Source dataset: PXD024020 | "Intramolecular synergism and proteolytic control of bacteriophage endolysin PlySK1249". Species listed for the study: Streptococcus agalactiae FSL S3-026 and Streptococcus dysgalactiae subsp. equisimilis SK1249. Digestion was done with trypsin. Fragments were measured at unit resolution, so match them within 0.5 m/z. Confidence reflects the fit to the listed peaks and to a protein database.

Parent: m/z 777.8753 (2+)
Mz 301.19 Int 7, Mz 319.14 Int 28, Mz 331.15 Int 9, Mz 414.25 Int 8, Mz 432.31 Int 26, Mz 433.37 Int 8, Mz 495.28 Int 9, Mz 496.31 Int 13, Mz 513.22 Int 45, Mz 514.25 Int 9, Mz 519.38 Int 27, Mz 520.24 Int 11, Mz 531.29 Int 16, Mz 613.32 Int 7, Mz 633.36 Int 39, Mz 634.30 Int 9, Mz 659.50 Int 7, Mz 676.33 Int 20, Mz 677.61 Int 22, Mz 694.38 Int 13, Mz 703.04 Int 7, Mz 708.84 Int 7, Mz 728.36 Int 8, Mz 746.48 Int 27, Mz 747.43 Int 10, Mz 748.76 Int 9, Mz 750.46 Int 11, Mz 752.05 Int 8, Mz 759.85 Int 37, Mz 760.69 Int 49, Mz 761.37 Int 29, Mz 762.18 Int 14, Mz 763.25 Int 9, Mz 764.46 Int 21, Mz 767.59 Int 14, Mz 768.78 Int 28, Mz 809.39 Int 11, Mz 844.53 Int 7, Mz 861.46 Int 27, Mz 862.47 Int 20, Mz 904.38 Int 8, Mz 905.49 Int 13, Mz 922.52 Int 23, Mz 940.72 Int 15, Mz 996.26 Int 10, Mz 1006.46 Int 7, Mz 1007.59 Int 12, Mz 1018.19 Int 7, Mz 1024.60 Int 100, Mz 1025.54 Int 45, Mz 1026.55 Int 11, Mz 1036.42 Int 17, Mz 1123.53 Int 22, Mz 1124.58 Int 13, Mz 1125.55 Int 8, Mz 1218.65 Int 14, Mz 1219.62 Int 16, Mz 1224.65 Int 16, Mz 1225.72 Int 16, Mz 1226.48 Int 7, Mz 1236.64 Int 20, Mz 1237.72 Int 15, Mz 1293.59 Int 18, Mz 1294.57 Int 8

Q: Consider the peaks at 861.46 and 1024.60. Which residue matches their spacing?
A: gap=163.14; residue=tyrosine (Y); residue mass=163.06

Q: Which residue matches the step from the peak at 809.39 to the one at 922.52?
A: gap=113.13; residue=leucine or isoleucine (L/I); residue mass=113.08

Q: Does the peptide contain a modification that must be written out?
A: No, nothing to report.

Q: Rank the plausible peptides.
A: NSETVYDLNSIGSR (99%)

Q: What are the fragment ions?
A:
301.19 y3-H2O
319.14 y3
331.15 b3
414.25 b4-H2O or y4-H2O
432.31 y4
433.37 y4+i
513.22 b5-H2O or y9²⁺
519.38 y5
520.24 y5+i
531.29 b5
633.36 y6
634.30 y6+i
676.33 b6-H2O
677.61 y12²⁺
694.38 b6
728.36 y7-H2O
746.48 y7
747.43 y7+i
768.78 prec-H2O²⁺
809.39 b7
844.53 y8-NH3
861.46 y8
904.38 b8-H2O
905.49 b8-NH3
922.52 b8
1006.46 y9-H2O
1024.60 y9
1025.54 y9+i
1036.42 b9
1123.53 b10 or y10
1218.65 b11-H2O
1219.62 b11-NH3
1224.65 y11
1236.64 b11
1237.72 b11+i
1293.59 b12
1294.57 b12+i

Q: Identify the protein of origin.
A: Protein B (P09879, Streptococcus agalactiae), residues 65 to 78 (not unique: other genes encoding it, 4).

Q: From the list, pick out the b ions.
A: b3, b5, b6, b7, b8, b9, b11 and b12.

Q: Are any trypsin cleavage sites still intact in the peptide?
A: No missed cleavages.

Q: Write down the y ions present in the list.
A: y3, y4, y5, y6, y7, y8, y9, y11 and y12.